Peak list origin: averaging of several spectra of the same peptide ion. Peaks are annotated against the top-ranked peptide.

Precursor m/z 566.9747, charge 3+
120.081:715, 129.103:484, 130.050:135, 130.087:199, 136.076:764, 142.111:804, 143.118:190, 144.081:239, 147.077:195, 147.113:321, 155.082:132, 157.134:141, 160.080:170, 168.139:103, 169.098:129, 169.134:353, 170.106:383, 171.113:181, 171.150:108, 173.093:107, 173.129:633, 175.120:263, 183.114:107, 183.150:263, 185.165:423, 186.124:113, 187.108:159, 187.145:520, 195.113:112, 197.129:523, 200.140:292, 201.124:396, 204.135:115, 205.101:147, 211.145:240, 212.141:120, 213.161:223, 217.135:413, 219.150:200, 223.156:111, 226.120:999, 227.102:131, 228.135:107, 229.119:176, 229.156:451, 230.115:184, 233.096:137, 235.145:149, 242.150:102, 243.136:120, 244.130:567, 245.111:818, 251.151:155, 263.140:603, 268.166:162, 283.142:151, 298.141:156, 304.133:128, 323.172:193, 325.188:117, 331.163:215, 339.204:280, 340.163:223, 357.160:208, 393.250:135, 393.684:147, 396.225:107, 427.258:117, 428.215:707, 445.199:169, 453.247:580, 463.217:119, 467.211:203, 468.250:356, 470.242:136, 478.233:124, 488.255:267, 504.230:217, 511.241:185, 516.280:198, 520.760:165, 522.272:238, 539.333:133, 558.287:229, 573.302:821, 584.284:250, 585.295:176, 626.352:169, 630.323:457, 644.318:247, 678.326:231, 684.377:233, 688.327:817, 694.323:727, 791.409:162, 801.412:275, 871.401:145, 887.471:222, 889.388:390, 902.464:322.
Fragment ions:
| m/z | ion |
|---|---|
| 147.113 | y1 +K |
| 204.135 | y2 +G |
| 516.280 | y6 |
| 573.302 | y7 +G |
| 688.327 | y8 +D |
| 801.412 | y9 +I |
| 902.464 | y10 +T |
| 233.096 | b2 +MT |
| 304.133 | b3 +A |
| 488.255 | b5 +IA |
| 684.377 | b7 +PV |
| 129.103 | y1-H2O |
| 130.087 | y1-NH3 |
| 186.124 | y2-H2O |
| 187.108 | y2-NH3 |
| 470.242 | b5-H2O |
| 205.101 | a2 |
Ranked matches:
1) MTAIAPVITIDGPSGAGK [confident]
PTMs: none
Chemical formula: C74H127N19O24S
Calculated monoisotopic mass: 1697.9022 Da
Protein's organism: Escherichia coli
Order not fixed by the main ion series: M1-T2, I4-A5, P6-V7, P13-A16

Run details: The sample was prepared from Escherichia coli. Precursor fragmentation: HCD.